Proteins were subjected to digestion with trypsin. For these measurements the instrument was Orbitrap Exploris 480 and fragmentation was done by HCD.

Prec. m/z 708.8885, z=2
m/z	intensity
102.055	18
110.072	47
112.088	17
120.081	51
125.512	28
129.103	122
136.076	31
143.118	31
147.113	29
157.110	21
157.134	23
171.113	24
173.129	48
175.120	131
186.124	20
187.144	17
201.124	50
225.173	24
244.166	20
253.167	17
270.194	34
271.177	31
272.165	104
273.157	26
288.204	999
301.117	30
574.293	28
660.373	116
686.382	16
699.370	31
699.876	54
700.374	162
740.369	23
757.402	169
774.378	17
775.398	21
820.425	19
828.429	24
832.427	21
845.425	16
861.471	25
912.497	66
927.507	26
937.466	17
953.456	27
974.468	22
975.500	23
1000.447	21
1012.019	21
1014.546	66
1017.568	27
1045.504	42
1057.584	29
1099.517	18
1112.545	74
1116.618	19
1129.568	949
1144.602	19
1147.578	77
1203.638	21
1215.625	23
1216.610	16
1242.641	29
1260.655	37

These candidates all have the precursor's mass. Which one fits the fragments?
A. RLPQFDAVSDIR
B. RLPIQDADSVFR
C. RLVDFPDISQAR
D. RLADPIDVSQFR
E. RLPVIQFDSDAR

Choose A, RLPQFDAVSDIR.

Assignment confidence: 0.99
Fragment assignments: y1 175.120, y2 288.204, y6 660.373, y7 775.398, y10 1147.578, y10^2 574.293, y11 1260.655, b2 270.194, b6 757.402, b8 927.507, b9 1014.546, b10 1129.568, b11 1242.641, y1-H2O 157.110, y2-NH3 271.177, b2-NH3 253.167, b6-NH3 740.369, b10-NH3 1112.545, prec-H2O^2 699.876, prec-NH3^2 700.374, internal AV-CO 143.118, internal AV 171.113, imm. R-NH3 112.088, imm. F 120.081